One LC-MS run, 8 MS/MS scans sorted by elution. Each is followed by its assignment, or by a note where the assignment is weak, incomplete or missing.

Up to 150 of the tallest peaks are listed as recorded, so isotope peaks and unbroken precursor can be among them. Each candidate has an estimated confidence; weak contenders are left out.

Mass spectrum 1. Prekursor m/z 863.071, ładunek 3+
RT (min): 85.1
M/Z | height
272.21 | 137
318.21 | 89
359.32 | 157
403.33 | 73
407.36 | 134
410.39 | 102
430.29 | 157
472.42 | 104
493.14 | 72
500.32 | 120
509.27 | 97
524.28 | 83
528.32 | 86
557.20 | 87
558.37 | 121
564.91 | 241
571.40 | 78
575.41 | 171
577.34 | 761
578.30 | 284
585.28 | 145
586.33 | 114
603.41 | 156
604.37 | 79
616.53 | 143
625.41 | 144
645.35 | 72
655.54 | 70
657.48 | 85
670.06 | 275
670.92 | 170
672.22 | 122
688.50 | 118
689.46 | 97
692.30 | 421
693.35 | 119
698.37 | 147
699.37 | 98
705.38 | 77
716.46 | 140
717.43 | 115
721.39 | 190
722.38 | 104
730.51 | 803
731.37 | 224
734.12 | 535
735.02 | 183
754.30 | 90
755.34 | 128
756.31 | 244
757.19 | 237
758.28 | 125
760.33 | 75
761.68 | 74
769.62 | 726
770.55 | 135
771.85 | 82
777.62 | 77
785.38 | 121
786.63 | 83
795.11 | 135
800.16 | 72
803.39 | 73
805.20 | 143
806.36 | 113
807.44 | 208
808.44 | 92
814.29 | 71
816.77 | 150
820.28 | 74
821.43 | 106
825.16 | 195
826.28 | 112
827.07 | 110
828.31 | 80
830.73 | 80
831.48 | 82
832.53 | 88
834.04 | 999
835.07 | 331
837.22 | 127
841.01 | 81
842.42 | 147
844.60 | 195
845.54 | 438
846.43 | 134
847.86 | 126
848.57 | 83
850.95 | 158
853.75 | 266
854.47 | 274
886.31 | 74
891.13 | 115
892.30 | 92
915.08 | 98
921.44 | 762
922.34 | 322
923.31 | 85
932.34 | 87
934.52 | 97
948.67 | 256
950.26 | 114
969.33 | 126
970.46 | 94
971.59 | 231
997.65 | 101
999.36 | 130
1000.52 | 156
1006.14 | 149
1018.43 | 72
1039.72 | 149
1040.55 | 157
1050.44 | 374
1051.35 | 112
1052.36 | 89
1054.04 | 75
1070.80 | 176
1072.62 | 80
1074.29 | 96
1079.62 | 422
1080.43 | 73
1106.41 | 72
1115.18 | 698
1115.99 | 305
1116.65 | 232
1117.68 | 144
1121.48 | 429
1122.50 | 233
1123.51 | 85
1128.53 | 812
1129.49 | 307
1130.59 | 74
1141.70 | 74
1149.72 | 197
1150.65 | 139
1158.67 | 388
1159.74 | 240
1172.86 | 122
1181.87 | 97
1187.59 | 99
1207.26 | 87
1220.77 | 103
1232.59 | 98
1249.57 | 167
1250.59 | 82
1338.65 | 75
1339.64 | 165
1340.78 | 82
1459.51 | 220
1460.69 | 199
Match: GRPVVGC[Carbamidomethyl]C[Carbamidomethyl]IEPIQAEGGDN[Deamidated]FASPR
Estimated probability: 0.98
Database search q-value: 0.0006
Fragment assignments: y_2 (272.21), y_3 (359.32), y_4 (430.29), b_9(2+) (500.32), b_5 (509.27), b_10(2+) (564.91), y_5 (577.34), y_5+i (578.30), y_12(2+) (625.41), b_12(2+) (670.06), y_6 (692.30), y_6+i (693.35), y_14(2+) (730.51), b_13(2+) (734.12), b_14-H2O(2+) (760.33), b_14(2+) (769.62), y_15(2+) (795.11), y_7 (807.44), y_7+i (808.44), b_15(2+) (834.04), b_8 (886.31), b_17(2+) (891.13), y_9 (921.44), y_9+i (922.34), b_18(2+) (948.67), b_19(2+) (1006.14), y_10 (1050.44), y_10+i (1051.35), b_20(2+) (1079.62), b_21(2+) (1115.18), y_11 (1121.48), y_11+i (1122.50), b_10 (1128.53), b_10+i (1129.49), b_22(2+) (1158.67), y_22(2+) (1187.59), b_23(2+) (1207.26), y_12 (1249.57), y_12+i (1250.59), b_12 (1338.65)

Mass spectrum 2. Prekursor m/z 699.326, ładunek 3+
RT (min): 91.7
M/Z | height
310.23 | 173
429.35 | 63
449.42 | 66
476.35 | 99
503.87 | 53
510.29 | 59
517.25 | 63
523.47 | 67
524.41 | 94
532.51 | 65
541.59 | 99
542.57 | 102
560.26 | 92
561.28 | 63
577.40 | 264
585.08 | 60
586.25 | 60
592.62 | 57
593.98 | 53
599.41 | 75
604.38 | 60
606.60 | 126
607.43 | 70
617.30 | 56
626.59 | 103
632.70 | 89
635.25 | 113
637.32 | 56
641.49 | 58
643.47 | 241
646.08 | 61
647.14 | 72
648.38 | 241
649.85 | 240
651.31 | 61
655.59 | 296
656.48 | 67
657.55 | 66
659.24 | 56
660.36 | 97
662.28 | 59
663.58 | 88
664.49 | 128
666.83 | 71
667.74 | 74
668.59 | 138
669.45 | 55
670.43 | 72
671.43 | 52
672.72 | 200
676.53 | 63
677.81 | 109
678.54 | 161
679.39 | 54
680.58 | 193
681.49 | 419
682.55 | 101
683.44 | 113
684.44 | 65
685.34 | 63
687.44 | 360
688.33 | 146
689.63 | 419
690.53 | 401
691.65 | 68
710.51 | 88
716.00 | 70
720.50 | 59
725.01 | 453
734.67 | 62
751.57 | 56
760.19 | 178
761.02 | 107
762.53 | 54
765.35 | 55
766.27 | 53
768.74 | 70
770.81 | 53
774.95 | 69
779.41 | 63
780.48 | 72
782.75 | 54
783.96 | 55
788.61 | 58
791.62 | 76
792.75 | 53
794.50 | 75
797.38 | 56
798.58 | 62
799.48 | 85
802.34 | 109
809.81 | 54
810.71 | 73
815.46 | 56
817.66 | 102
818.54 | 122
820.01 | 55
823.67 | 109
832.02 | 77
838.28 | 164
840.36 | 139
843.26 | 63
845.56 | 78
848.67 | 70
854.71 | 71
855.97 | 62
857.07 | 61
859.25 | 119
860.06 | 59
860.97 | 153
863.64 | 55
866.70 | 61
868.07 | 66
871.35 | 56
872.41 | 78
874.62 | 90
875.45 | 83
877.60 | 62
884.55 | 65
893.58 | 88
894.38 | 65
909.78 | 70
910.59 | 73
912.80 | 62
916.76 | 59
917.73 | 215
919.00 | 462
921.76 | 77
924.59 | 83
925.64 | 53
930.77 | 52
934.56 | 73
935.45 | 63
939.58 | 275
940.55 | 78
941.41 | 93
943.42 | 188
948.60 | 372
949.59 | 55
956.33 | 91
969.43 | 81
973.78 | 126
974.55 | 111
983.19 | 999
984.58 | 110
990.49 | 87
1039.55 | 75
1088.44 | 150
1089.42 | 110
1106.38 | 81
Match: TVESPEGN[Deamidated]GAYDNLATDTKL
Estimated probability: 0.90
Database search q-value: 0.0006
Fragment assignments: y_4 (476.35), y_5 or y_10(2+) (577.40), b_6 (643.47), y_6 (648.38), b_13(2+) (668.59), b_14(2+) (725.01), b_8 (815.46), y_16(2+) (840.36), b_9 (872.41), b_18(2+) (919.00), b_10 (943.42), y_18(2+) (948.60), b_19(2+) (983.19), y_9 (990.49), b_11 (1106.38)

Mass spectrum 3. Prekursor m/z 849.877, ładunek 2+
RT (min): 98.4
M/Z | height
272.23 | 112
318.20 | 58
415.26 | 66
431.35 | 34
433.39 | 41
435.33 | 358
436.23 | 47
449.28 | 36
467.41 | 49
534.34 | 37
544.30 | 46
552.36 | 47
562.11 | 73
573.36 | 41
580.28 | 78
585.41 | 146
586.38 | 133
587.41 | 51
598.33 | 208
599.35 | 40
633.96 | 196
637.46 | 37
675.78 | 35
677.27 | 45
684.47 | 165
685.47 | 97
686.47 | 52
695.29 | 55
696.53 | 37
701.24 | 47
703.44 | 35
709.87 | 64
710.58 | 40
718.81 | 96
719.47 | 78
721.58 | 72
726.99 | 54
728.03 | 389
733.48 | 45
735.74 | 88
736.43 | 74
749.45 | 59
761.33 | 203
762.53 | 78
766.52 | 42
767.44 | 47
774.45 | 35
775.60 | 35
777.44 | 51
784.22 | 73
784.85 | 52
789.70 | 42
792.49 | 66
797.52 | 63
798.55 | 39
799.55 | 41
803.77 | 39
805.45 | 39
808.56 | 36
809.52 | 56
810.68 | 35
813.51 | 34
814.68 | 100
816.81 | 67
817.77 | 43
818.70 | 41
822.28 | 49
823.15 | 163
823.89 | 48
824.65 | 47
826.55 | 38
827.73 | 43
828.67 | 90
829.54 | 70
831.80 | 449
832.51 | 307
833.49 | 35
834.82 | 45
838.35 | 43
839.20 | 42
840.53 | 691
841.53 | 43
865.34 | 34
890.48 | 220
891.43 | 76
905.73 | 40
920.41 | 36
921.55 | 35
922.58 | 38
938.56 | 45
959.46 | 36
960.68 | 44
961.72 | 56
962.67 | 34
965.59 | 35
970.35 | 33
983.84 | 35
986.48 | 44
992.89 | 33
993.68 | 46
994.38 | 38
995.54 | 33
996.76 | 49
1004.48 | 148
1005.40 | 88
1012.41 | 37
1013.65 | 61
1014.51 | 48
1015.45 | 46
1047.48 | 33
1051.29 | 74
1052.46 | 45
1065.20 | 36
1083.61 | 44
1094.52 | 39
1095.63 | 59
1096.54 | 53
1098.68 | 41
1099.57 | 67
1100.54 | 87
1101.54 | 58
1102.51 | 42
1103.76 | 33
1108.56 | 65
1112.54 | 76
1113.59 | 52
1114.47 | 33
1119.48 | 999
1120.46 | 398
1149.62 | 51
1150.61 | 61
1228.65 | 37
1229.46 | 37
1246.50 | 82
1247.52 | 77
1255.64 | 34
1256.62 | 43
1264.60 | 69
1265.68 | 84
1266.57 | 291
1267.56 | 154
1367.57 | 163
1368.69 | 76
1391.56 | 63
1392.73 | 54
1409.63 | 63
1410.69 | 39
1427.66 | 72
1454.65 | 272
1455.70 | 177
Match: MISTFN[Deamidated]NEYYYPR
Estimated probability: 0.95
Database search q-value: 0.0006
Fragment assignments: y_2 (272.23), b_4-H2O (415.26), y_3 (435.33), y_3+i (436.23), a_5 (552.36), y_4 (598.33), y_4+i (599.35), y_9(2+) (633.96), y_10(2+) (684.47), b_6 (695.29), y_11-H2O(2+) (718.81), y_11(2+) (728.03), y_5 (761.33), precursor-H2O(2+) (840.53), y_6 (890.48), y_6+i (891.43), b_8-H2O (920.41), y_7-H2O (986.48), y_7 (1004.48), y_7+i (1005.40), y_8 (1119.48), y_8+i (1120.46), b_10-H2O (1246.50), b_10 (1264.60), y_9 (1266.57), y_9+i (1267.56), y_10 (1367.57), y_10+i (1368.69), b_11-H2O (1409.63), b_11-H2O+i (1410.69), b_11 (1427.66), y_11 (1454.65), y_11+i (1455.70)

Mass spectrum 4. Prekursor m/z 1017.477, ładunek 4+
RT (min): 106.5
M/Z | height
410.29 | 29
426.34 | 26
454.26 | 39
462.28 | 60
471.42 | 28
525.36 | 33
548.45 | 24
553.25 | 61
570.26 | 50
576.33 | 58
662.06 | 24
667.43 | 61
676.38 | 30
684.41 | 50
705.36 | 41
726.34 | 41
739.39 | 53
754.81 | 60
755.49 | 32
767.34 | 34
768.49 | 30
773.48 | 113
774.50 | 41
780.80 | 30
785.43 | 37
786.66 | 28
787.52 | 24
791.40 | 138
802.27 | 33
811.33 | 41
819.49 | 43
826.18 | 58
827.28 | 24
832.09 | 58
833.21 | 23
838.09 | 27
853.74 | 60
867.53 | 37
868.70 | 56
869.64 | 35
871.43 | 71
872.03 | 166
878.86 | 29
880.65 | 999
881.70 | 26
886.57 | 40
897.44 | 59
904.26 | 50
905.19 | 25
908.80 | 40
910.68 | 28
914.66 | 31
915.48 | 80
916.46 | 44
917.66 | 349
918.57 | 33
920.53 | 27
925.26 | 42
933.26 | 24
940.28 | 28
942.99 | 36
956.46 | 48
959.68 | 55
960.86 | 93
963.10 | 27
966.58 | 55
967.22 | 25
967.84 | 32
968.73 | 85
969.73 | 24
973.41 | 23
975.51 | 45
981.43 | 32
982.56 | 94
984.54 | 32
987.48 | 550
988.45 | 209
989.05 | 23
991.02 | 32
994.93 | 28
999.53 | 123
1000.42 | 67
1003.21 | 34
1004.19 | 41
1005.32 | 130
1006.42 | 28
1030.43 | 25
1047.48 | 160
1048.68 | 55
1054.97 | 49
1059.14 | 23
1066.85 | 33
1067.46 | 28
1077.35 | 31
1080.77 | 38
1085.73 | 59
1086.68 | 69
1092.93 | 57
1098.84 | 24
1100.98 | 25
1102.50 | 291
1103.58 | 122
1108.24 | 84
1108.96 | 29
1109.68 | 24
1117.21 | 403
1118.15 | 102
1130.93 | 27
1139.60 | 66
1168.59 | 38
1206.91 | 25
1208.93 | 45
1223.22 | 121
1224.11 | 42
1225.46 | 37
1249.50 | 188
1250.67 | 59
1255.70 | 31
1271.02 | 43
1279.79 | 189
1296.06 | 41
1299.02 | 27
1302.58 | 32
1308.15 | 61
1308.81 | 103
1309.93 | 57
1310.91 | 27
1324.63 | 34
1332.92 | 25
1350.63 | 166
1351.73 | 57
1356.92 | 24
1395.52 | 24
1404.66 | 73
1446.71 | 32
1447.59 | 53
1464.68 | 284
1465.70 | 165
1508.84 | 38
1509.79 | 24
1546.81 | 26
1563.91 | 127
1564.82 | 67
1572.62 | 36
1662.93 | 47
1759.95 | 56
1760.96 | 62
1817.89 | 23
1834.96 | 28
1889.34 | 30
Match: EVSELQEEGKHAIEAPTSPTVPDIGPEGYTLDENEER picked at isotope +1
Estimated probability: 0.60
Next best: EVSELQ[Deamidated]EEGKHAIEAPTSPTVPDIGPEGYTLDENEER (0.20)
A deamidated peptide is hard to tell from a heavier isotope of the unmodified one.
Fragment assignments (top candidate): y_5 (676.38), y_6 (791.40), y_16(2+) (917.66), b_18(2+) (968.73), y_8-H2O (987.48), y_8-H2O+i (988.45), y_8 (1005.32), y_8+i (1006.42), b_21-H2O(2+) (1108.24), b_21(2+) (1117.21), y_9 (1168.59), b_23(2+) (1223.22), y_10 (1225.46), b_24(2+) (1279.79), y_24(2+) (1308.81)

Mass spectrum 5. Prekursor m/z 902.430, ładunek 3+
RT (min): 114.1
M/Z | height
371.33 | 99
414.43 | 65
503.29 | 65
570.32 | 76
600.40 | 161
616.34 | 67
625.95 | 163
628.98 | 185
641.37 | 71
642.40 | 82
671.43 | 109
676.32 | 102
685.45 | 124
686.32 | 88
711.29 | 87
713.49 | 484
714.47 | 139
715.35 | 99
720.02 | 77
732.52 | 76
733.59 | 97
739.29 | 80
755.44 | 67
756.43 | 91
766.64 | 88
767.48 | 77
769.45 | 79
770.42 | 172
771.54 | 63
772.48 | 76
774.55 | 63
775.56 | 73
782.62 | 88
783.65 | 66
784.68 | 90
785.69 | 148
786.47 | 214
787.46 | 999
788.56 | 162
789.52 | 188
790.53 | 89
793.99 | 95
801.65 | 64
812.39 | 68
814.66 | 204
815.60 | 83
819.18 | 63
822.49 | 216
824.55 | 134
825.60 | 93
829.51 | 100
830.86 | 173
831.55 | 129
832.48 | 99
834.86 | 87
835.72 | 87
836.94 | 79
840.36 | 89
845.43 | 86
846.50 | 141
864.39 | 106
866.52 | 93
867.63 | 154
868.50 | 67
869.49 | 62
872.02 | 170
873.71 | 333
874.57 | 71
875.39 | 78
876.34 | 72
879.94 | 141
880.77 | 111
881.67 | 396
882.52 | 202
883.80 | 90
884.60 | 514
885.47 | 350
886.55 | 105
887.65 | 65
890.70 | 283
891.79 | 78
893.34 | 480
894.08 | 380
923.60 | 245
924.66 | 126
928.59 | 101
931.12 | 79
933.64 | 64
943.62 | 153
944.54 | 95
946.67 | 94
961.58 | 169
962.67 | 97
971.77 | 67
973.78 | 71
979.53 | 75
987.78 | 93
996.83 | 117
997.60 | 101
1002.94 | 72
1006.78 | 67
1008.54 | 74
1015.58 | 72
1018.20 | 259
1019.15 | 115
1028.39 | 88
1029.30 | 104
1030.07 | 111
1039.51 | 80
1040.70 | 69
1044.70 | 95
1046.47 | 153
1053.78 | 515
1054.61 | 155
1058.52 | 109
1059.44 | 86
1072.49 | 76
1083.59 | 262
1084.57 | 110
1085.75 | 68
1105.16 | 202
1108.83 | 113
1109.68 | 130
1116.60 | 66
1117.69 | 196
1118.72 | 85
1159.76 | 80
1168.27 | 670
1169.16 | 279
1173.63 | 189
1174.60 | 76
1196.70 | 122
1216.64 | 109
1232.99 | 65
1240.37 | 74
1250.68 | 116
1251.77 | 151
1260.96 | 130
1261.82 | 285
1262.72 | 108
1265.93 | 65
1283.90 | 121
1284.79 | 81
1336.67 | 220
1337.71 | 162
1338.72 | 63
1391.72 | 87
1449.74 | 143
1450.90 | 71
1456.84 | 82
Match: SPGETQALDYH[Carbamidomethyl]LYDDETPLSQLR
Estimated probability: 0.65
Next best: SPGETQALD[Carbamidomethyl]YHLYDDETPLSQLR (0.10)
Positional isomers that this scan does not fully resolve.
Fragment assignments (top candidate): b_4 (371.33), y_4 (503.29), b_6 (600.40), y_5 (616.34), b_11(2+) (628.98), b_7 (671.43), b_12(2+) (685.45), y_6 (713.49), y_6+i (714.47), y_7 (814.66), y_7+i (815.60), y_13(2+) or y_20(3+) (822.49), b_14(2+) (824.55), y_22(3+) (873.71), y_8 (943.62), y_8+i (944.54), b_16(2+) (946.67), y_15(2+) (961.58), y_16(2+) (1018.20), y_17(2+) (1053.78), y_9 (1058.52), y_9+i (1059.44), y_18(2+) (1117.69), y_19(2+) (1168.27), y_10 (1173.63), y_10+i (1174.60), y_11 (1336.67), y_11+i (1337.71), y_12 (1449.74), y_12+i (1450.90)

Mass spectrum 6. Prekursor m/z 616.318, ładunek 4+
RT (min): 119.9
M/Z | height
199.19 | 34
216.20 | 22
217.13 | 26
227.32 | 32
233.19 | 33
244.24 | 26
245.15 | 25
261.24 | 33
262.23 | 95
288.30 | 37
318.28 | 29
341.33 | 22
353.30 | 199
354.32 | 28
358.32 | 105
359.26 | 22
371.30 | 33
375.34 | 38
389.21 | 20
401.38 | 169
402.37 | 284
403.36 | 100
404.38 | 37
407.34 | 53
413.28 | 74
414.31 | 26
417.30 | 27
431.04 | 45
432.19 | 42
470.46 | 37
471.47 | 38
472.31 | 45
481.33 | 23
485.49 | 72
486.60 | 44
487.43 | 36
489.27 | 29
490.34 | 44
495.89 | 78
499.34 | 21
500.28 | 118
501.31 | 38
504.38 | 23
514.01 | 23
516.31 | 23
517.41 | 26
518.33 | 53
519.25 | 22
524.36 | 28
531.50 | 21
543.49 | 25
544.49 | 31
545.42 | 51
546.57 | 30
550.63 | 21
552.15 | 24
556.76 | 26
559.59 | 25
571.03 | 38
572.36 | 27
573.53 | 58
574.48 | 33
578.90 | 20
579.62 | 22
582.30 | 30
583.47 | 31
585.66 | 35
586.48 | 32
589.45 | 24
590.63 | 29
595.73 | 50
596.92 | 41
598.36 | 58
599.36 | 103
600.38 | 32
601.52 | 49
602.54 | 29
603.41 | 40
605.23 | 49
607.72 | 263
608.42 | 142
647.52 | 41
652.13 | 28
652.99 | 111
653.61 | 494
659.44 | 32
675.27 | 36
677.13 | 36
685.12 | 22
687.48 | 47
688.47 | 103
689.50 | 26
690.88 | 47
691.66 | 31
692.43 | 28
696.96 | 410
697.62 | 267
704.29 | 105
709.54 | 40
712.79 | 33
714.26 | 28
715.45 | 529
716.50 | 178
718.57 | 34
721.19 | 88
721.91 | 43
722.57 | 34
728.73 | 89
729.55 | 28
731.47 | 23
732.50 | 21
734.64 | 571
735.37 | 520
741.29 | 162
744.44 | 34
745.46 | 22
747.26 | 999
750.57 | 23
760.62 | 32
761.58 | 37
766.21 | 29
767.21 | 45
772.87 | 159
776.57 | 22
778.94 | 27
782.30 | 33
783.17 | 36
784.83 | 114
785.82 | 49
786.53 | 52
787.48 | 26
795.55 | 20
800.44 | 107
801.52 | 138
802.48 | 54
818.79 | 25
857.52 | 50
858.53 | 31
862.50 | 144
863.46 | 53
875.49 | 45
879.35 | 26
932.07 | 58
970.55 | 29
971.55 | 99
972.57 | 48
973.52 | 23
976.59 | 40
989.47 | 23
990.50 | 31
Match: FNLMTTSHIDTLLDKEDVTLR
Estimated probability: 0.25
Next best: GTAEFQAPVALQWGIADTSTNVGK picked at isotope +1 (0.15)
More than one sequence is compatible with the scan.
Fragment assignments (top candidate): b_2 (262.23), y_2 (288.30), y_3 (389.21), y_10(3+) (401.38), y_5 (603.41), y_18(3+) (696.96), y_6-NH3 (715.45), y_6-NH3+i (716.50), y_19(3+) (734.64), b_13-H2O(2+) (735.37)

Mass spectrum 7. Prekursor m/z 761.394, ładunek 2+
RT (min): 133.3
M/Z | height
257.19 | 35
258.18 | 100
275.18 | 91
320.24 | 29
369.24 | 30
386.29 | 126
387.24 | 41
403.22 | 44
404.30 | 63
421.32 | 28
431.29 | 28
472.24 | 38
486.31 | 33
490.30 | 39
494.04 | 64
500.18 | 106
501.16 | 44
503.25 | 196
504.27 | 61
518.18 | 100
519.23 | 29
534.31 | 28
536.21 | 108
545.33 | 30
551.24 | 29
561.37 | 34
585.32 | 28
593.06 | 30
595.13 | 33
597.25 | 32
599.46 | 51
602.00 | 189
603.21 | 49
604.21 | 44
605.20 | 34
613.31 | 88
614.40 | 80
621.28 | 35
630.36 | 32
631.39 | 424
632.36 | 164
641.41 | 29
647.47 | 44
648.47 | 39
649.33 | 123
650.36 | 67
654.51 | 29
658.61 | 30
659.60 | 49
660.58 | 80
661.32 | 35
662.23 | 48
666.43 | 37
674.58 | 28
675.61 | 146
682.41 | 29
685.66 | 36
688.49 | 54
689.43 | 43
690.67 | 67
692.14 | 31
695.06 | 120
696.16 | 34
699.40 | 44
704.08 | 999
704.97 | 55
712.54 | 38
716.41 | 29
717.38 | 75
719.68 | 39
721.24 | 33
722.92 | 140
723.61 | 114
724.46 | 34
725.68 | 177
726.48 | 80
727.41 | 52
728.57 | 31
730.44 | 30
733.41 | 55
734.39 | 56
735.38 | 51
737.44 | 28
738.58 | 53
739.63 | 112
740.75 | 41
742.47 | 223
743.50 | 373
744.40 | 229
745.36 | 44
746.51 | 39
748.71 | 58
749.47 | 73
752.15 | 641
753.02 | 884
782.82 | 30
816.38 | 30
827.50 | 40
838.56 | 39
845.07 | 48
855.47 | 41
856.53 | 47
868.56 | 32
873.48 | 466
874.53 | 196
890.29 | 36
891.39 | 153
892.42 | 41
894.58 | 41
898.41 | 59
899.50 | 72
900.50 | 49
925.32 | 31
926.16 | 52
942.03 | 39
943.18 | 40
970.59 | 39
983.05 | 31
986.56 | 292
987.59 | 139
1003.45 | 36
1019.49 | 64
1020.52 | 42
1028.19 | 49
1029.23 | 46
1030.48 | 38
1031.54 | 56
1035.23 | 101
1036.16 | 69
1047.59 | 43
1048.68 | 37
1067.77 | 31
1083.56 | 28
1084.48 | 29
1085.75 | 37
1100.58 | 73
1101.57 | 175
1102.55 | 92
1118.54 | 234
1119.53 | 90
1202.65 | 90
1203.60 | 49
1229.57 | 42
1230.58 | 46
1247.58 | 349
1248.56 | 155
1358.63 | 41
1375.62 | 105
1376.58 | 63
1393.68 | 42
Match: N[Deamidated]GFTDLLEKVEQK
Estimated probability: 0.95
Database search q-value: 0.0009
Fragment assignments: y_2-NH3 (258.18), y_2 (275.18), b_4-H2O (403.22), y_4 (503.25), y_4+i (504.27), b_5-H2O (518.18), b_5 (536.21), y_10(2+) (602.00), y_5-H2O (613.31), y_5 (631.39), y_5+i (632.36), b_6 (649.33), b_6+i (650.36), y_11(2+) (675.61), y_12-H2O(2+) (695.06), y_12(2+) (704.08), y_6-H2O (742.47), precursor-H2O(2+) (752.15), y_7-H2O (855.47), y_7 (873.48), y_7+i (874.53), b_8 (891.39), b_8+i (892.42), y_8 (986.56), y_8+i (987.59), b_9 (1019.49), b_9+i (1020.52), y_9-H2O (1083.56), b_10-H2O (1100.58), y_9 (1101.57), y_9+i (1102.55), b_10 (1118.54), b_10+i (1119.53), y_10 (1202.65), y_10+i (1203.60), b_11-H2O (1229.57), b_11-NH3 (1230.58), b_11 (1247.58), b_11+i (1248.56), b_12-NH3 (1358.63), b_12 (1375.62), b_12+i (1376.58)

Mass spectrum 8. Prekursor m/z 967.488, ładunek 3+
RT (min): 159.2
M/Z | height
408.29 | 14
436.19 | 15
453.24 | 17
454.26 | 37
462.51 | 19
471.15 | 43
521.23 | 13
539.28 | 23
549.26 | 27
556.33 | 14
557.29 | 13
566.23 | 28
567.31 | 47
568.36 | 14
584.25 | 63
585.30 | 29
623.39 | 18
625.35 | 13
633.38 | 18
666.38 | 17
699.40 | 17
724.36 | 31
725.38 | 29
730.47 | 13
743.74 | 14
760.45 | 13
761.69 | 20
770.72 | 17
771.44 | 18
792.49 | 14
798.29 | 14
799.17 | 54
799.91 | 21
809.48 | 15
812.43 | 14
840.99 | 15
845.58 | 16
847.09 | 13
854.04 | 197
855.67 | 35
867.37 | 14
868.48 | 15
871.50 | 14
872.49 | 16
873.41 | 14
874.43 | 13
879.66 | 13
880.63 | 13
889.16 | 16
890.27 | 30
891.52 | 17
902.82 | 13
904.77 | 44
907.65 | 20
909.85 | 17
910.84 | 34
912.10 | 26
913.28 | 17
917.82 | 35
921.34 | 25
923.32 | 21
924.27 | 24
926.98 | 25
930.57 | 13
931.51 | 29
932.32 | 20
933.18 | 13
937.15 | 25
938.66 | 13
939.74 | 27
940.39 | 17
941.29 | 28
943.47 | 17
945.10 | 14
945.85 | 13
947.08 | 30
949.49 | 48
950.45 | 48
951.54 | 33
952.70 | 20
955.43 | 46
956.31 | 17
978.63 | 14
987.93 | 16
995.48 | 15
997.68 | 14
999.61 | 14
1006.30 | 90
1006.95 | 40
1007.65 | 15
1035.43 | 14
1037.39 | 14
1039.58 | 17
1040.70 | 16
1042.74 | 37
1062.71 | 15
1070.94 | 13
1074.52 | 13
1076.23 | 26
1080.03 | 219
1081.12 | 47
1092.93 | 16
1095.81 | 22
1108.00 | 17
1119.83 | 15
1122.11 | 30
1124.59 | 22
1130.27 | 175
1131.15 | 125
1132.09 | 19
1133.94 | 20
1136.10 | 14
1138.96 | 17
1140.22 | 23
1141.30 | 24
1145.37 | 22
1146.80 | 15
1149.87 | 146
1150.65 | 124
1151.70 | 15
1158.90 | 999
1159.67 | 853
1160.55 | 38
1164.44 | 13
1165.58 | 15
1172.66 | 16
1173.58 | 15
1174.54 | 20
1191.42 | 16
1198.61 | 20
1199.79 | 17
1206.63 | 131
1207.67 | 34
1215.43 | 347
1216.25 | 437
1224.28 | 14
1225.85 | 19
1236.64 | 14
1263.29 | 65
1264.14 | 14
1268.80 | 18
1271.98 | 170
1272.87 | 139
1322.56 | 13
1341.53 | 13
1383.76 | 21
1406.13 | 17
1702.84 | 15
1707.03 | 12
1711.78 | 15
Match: GDGQLLGTFSTLIGSLN[Deamidated]TSYQLWYHK
Estimated probability: 0.70
Fragment assignments: b_5-NH3 (454.26), b_5 (471.15), b_6-H2O (566.23), b_6-NH3 (567.31), b_6-NH3+i (568.36), b_6 (584.25), b_6+i (585.30), y_17(2+) (1006.30), y_18(2+) (1080.03), y_8 (1124.59), y_19(2+) (1130.27), y_20(2+) (1158.90), y_21-H2O(2+) (1206.63), y_21(2+) (1215.43), y_22(2+) (1271.98)

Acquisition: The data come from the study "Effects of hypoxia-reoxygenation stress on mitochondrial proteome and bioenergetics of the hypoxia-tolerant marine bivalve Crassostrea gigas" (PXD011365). Taxonomy: Magallana gigas. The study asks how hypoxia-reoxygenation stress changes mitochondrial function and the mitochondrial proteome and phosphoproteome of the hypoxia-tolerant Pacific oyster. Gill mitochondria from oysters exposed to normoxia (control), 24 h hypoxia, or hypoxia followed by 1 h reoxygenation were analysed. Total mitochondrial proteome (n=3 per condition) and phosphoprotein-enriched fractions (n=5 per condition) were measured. Recorded for this sample: material: gill mitochondria; extract: phosphoprotein-enriched mitochondrial proteins. Proteins were subjected to digestion with trypsin. Fragment ions were generated by CID. Fragment tolerance: 0.5 m/z.